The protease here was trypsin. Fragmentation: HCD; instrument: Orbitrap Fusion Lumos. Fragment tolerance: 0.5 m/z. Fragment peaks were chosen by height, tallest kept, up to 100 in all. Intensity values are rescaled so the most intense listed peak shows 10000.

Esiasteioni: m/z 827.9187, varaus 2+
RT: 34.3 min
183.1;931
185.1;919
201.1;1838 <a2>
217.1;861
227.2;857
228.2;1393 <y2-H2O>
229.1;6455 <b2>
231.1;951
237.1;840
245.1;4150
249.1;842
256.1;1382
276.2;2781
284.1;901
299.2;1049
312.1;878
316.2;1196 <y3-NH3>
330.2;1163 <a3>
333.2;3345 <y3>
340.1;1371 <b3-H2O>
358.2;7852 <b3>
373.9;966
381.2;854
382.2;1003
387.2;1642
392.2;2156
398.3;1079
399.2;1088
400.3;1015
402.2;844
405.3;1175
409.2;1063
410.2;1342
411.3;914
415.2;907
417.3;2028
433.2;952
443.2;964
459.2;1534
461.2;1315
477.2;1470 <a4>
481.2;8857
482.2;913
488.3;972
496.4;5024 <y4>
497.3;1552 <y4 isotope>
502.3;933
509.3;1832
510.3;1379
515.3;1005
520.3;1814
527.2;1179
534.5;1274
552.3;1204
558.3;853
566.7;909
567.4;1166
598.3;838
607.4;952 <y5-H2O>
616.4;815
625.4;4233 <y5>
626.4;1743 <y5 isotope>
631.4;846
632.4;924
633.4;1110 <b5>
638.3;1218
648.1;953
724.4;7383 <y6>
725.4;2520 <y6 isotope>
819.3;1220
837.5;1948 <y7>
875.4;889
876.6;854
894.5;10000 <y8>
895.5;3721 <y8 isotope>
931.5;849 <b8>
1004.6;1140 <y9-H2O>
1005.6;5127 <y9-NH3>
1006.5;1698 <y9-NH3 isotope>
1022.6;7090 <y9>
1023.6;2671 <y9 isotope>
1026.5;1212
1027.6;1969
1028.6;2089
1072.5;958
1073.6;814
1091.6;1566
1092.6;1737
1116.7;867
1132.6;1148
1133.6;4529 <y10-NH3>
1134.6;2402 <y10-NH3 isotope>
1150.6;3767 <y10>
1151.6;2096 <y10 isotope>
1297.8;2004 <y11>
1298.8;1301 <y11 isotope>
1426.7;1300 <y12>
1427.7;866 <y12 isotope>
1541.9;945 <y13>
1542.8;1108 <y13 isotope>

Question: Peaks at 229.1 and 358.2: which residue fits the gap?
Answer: The gap amounts to 129.1; the matching residue is glutamate (E) at residue mass 129.0.

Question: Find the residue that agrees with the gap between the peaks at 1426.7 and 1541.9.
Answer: Gap 115.2: aspartate (D), residue mass 115.0.

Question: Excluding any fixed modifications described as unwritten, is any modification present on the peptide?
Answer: No modification to report.

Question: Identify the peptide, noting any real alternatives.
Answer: IDEFQQGIVEYSVK (firm)